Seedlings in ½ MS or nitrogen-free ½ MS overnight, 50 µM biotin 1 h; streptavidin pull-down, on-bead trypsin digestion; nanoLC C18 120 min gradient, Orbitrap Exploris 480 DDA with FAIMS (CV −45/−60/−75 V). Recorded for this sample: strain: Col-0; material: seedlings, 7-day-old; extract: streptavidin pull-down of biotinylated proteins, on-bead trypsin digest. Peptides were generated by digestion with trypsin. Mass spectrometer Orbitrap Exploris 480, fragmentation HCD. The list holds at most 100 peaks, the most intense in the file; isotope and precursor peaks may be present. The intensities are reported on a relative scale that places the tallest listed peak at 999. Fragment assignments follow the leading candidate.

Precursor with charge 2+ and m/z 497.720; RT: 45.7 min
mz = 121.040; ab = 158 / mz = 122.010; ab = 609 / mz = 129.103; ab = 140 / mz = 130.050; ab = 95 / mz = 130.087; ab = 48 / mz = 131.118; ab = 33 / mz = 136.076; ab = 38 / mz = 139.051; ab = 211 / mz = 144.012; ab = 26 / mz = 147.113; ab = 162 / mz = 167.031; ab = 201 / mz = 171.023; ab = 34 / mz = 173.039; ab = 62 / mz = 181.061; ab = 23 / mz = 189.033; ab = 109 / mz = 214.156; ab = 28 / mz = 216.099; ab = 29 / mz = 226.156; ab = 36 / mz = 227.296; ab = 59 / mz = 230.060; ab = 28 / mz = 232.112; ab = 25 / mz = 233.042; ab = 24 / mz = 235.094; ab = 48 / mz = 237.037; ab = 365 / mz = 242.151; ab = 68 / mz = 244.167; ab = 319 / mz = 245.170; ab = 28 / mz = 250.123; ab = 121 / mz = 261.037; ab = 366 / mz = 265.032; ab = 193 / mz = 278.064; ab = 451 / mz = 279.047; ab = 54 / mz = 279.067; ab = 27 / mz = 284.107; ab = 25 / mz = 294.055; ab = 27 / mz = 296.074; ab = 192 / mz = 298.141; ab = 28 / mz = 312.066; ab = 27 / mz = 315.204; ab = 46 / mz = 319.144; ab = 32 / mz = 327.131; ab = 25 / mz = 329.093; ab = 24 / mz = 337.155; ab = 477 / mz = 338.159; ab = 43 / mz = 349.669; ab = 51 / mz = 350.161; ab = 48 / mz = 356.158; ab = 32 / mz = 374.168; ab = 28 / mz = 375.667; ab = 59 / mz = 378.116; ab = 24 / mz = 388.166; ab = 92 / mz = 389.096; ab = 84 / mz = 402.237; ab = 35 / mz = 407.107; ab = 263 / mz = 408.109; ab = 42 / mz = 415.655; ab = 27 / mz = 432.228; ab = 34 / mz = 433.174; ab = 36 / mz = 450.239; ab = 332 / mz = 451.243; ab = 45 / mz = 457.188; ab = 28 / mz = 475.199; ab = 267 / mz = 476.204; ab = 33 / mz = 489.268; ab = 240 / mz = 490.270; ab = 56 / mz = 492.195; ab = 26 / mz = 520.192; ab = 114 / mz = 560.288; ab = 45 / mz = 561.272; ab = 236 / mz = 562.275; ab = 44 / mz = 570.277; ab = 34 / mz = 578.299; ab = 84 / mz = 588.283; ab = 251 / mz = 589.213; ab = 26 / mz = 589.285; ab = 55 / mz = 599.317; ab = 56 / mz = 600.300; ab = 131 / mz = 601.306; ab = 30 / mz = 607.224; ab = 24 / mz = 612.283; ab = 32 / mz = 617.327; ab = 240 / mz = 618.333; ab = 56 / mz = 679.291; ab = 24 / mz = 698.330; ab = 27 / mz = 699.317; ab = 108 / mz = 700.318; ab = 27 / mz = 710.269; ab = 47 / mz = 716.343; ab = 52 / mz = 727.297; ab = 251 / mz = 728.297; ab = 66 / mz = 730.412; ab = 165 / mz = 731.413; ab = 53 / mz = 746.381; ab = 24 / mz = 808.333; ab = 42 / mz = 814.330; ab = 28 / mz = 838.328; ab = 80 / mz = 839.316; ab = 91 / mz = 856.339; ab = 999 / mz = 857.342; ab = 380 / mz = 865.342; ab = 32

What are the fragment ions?
y1 at 147.113, y2 at 244.167, y3 at 315.204, y4 at 402.237, y5 at 489.268, y6 at 617.327, y7 at 730.412, b2 at 265.032, b3 at 378.116, y1-H2O at 129.103, y1-NH3 at 130.087, y2-H2O at 226.156, y6-H2O at 599.317, y6-NH3 at 600.300, a2 at 237.037, y2 isotope at 245.170, y5 isotope at 490.270, y6-NH3 isotope at 601.306, y6 isotope at 618.333, y7 isotope at 731.413

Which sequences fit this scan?
DC[+45.9877]LQSSAPK (confidence 99%)

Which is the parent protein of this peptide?
Regulator of chromosome condensation (RCC1) family protein (C24_LOCUS21845, A0A5S9Y3Q2), residues 544 to 552 (shared; other genes: 5).

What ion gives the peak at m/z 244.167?
m/z 244.167 corresponds to y2, i.e. the last 2 residues (PK), charge 1+.